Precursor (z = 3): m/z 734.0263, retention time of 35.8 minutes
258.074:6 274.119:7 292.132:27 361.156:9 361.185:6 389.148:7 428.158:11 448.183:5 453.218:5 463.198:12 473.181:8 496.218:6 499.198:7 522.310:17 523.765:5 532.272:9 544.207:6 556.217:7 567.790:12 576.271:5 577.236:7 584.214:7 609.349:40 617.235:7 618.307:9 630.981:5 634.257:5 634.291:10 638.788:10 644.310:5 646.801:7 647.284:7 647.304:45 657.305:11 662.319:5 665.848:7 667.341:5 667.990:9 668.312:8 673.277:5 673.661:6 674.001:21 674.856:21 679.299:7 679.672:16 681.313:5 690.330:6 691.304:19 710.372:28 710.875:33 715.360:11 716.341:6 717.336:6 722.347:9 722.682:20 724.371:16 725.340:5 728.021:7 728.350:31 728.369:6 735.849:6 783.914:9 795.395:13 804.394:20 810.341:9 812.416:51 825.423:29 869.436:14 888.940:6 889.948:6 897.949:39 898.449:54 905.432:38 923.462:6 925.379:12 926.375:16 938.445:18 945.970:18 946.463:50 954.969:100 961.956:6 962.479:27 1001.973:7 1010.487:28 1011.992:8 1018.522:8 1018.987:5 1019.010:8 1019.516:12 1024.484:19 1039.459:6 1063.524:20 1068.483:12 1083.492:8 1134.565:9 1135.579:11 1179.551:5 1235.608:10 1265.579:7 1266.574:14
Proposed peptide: YQNGNGFALTATHTDSPHLR
Confidence: 0.99
PTMs: none | Precursor error: +5.2 ppm | Intensity explained: 56% | Cleavages seen: 16 of 19 | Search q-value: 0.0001 | Residues whose order the peaks leave open: P17-R20
Annotation: 274.119: b2-H2O+; 292.132: b2+; 389.148: b3-NH3+; 463.198: b4+; 522.310: y4+; 532.272: y9++; 567.790: y10++; 577.236: b5+; 609.349: y5+; 617.235: b6-NH3+; 618.307: y11++; 634.257: b6+; 665.848: y12-H2O++; 674.856: y12++; 679.672: y19+++; 710.372: y13++; 710.875: y13++ isotope; 724.371: y6+; 728.021: precursor-H2O+++; 728.350: precursor-NH3+++; 783.914: y14++; 812.416: y15++; 825.423: y7+; 869.436: y16++; 888.940: y17-H2O++; 897.949: y17++; 898.449: y17++ isotope; 945.970: y18-H2O++; 946.463: y18-NH3++; 954.969: y18++; 962.479: y8+; 1010.487: y19-NH3++; 1018.987: y19++; 1063.524: y9+; 1134.565: y10+; 1235.608: y11+

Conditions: Source species: Adineta vaga. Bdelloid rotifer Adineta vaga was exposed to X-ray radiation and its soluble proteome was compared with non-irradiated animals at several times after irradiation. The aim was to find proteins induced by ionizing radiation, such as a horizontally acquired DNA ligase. Protein cleavage by trypsin. Data acquired on timsTOF Pro.